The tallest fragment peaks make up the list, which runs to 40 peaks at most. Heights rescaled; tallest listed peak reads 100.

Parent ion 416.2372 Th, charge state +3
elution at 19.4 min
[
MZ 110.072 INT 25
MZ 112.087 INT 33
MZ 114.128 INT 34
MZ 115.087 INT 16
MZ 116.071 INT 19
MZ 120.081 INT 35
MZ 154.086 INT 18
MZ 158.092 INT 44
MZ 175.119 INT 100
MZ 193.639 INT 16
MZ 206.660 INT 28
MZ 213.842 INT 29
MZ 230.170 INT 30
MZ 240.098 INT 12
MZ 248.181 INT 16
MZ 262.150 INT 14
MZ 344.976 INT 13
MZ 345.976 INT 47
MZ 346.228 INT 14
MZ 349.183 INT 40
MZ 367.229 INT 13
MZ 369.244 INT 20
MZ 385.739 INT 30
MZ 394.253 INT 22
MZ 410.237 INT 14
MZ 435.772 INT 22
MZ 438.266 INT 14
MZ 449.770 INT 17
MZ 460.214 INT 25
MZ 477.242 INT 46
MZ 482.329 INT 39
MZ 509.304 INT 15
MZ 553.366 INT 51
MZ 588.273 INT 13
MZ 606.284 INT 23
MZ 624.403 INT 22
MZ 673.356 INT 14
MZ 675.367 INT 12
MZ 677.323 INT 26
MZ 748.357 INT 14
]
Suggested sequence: [TMT6plex]-RIAAEQSSR
How sure: 99%
Next best: none close
Elemental formula: C48[13C]4H92N17[15N]O17 | Calculated mass: 1245.6992 Da | Intensity explained: 58% | Cleavages seen: 8 of 8 | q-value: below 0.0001 | Source protein: Dolichyl-diphosphooligosaccharide--protein glycosyltransferase subunit 2 (RPN2, A0A3Q2HJG0) | Residues: 628-636 | Measured neutral mass: 1245.690 Da | Stretches of unproven order: none
Peak labels:
| m/z | ion |
|---|---|
| 175.119 | y1 +R |
| 262.150 | y2 +S |
| 349.183 | y3 +S |
| 477.242 | y4 +Q |
| 606.284 | y5 +E |
| 677.323 | y6 +A |
| 748.357 | y7 +A |
| 193.639 | b1++ +[TMT6plex]-R |
| 385.739 | b5++ |
| 449.770 | b6++ +Q |
| 158.092 | y1-NH3 |
| 460.214 | y4-NH3 |
| 588.273 | y5-H2O |
| 482.329 | b2-NH3 |
| 553.366 | b3-NH3 |
| 624.403 | b4-NH3 |
| 410.237 | parent-H2O+++ |
| 112.087 | imm. R-NH3 |
| 230.170 | intact tag |

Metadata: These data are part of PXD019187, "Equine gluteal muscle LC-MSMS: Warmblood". Sample source (organism): Equus caballus. Conditions of this sample: strain: Warmblood; material: gluteus medius muscle; mixed groups: myofibrillar myopathy and control horses in one TMT10 set; extract: RIPA buffer protein extract, tryptic peptides. Proteolytic enzyme: trypsin. Instrument of acquisition: Q Exactive HF.